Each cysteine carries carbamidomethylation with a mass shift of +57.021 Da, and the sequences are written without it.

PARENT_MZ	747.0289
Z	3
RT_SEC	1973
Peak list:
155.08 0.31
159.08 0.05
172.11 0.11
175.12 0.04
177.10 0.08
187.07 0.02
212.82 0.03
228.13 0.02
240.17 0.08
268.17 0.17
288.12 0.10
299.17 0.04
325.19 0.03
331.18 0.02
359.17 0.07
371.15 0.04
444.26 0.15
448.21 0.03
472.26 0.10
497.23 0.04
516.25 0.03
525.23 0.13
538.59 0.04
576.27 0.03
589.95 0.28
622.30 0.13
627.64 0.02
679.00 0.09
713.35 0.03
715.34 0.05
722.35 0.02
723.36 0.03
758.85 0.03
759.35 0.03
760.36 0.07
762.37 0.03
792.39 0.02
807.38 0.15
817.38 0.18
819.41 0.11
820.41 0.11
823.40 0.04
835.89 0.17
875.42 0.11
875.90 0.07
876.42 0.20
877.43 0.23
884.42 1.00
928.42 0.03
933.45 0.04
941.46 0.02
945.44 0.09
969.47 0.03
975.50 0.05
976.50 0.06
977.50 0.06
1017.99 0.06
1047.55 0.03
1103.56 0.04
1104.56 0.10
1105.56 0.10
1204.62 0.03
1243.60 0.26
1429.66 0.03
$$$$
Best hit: GFPGLPGPSGEP[+15.9949]GKQGPSGASGER [more likely than not]
Observed mass: 2238.065 Da
Peak identities: 175.12 = y1, 448.21 = y4, 576.27 = y6, 760.36 = y8, 817.38 = y9, 945.44 = y10, 1243.60 = y13, 622.30 = y13^2, 1429.66 = y15, 715.34 = y15^2, 758.85 = y16^2, 807.38 = y17^2, 835.89 = y18^2, 884.42 = y19^2, 969.47 = y21^2, 1017.99 = y22^2, 679.00 = y22^3, 359.17 = b4, 472.26 = b5, 928.42 = y10-NH3, 875.42 = y19-H2O^2, 875.90 = y19-NH3^2, 823.40 = b18-H2O^2, 177.10 = a2, 331.18 = a4, 444.26 = a5, 155.08 = int PG, 159.08 = int AS, 187.07 = int GE, 268.17 = int PGL, 299.17 = int P[+15.9949]GK, 325.19 = int GLPG, 371.15 = int PSGE, 525.23 = int PGPSGE, 759.35 = y16^2 13C

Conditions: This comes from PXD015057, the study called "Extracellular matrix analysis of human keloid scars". This one is from Homo sapiens. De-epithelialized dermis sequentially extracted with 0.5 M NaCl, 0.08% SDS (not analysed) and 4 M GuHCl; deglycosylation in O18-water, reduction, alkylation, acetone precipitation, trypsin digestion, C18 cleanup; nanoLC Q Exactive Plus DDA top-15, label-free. The sample: material: dermis (de-epithelialized skin); extract: 4 M guanidine hydrochloride (integral ECM fraction). Peptides were generated by digestion with trypsin.